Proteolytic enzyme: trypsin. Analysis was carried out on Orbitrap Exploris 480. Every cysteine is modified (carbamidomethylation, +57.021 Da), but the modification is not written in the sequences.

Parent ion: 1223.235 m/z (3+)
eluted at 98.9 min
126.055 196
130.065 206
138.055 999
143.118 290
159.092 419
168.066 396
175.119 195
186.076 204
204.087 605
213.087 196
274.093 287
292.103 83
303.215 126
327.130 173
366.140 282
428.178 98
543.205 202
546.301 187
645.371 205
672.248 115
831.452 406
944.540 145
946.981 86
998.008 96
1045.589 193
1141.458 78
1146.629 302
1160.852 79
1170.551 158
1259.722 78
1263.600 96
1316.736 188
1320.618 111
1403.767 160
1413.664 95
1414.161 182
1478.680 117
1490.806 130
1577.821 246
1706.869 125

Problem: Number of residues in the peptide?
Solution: The peptide is 31 residues long.

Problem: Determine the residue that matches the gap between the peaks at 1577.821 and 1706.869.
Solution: Between the peaks lies a gap of 129.048, matching glutamate (E), for which the residue mass is 129.043.

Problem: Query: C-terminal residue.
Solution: Residue: arginine (R).

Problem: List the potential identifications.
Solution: {"GLPDNTDEWNSVCWTWESSSGLTTLWVNEKR": 0.99}

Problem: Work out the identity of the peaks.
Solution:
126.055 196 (?)
130.065 206 (?)
138.055 999 (?)
143.118 290 (a2)
159.092 419 (imm W)
168.066 396 (?)
175.119 195 (y1)
186.076 204 (?)
204.087 605 (?)
213.087 196 (internal PD)
274.093 287 (?)
292.103 83 (?)
303.215 126 (y2)
327.130 173 (internal PDN)
366.140 282 (?)
428.178 98 (internal PDNT)
543.205 202 (internal PDNTD)
546.301 187 (y4)
645.371 205 (y5)
672.248 115 (internal PDNTDE)
831.452 406 (y6)
944.540 145 (y7)
946.981 86 (y16^2+)
998.008 96 (?)
1045.589 193 (y8)
1141.458 78 (?)
1146.629 302 (y9)
1160.852 79 (?)
1170.551 158 (y19^2+)
1259.722 78 (y10)
1263.600 96 (y21^2+)
1316.736 188 (y11)
1320.618 111 (y22^2+)
1403.767 160 (y12)
1413.664 95 (y23^2+)
1414.161 182 (y23^2+ iso1)
1478.680 117 (?)
1490.806 130 (y13)
1577.821 246 (y14)
1706.869 125 (y15)

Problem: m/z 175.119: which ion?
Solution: Ion y1 is the peak at m/z 175.119: the last residue (R), charge 1+.

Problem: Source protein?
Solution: Pentraxin family member (LOC127373085, A0A8C4HUZ1), residues 101 to 131.